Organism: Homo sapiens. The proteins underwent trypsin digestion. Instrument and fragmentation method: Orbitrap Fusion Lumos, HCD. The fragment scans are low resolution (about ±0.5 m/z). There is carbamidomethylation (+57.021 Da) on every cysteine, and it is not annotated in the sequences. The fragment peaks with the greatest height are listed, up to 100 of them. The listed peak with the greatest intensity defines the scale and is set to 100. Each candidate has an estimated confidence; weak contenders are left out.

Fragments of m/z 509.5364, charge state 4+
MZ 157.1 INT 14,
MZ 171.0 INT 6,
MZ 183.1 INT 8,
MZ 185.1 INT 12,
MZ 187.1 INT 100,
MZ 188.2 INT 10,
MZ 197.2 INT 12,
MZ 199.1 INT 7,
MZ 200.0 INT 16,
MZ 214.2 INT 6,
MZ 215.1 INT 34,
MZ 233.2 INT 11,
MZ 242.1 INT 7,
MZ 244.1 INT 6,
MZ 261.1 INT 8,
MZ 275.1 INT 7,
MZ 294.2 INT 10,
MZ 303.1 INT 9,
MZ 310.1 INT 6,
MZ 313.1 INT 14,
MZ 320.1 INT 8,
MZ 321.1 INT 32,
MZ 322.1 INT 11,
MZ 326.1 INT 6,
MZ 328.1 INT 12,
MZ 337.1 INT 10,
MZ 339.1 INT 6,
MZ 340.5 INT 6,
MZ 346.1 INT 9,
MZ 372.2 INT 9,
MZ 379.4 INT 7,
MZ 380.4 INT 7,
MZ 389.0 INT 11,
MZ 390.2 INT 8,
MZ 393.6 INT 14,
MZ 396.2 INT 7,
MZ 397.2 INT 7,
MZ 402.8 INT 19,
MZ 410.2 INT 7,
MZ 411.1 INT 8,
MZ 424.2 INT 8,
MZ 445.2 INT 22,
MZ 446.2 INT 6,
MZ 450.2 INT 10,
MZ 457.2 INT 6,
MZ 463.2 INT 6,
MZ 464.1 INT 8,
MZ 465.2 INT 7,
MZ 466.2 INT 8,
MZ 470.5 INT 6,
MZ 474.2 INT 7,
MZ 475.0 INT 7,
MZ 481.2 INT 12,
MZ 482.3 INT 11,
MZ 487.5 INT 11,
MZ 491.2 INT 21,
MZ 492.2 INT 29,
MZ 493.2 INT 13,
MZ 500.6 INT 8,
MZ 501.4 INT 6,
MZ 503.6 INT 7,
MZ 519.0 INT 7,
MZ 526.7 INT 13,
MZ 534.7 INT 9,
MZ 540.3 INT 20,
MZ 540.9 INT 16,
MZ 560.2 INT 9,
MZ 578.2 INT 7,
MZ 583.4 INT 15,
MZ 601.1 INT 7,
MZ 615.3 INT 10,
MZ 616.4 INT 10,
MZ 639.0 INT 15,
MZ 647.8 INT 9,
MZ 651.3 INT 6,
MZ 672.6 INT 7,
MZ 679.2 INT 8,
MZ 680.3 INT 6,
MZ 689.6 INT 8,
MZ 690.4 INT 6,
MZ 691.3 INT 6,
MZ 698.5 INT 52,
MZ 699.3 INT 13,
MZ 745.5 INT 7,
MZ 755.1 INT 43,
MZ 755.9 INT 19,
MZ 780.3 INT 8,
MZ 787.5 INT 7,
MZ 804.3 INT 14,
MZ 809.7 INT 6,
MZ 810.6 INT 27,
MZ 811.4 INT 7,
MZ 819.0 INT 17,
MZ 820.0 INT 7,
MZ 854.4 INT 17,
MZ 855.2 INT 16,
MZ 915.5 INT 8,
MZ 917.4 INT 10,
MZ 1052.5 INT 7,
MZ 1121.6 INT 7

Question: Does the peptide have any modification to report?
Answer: None.

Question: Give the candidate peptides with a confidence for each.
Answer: DVLAQITELHQNLDGLKK, probability 99%

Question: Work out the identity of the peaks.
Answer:
187.1 → a2+
197.2 → b2-H2O+
215.1 → b2+
275.1 → y2+
310.1 → b3-H2O+
328.1 → b3+
445.2 → y4+
446.2 → y4+ iso1
466.2 → y12+++
492.2 → b9++
526.7 → y9++
560.2 → y5+
583.4 → y10++
647.8 → y11++
698.5 → y12++
755.1 → y13++
787.5 → y7+
819.0 → y14++
854.4 → y15++
915.5 → y8+
1052.5 → y9+

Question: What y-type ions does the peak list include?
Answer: y2, y4, y5, y7, y8, y9, y10, y11, y12, y13, y14 and y15.

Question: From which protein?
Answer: Laminin subunit alpha-2 (LAMA2, P24043), residues 2050 to 2067.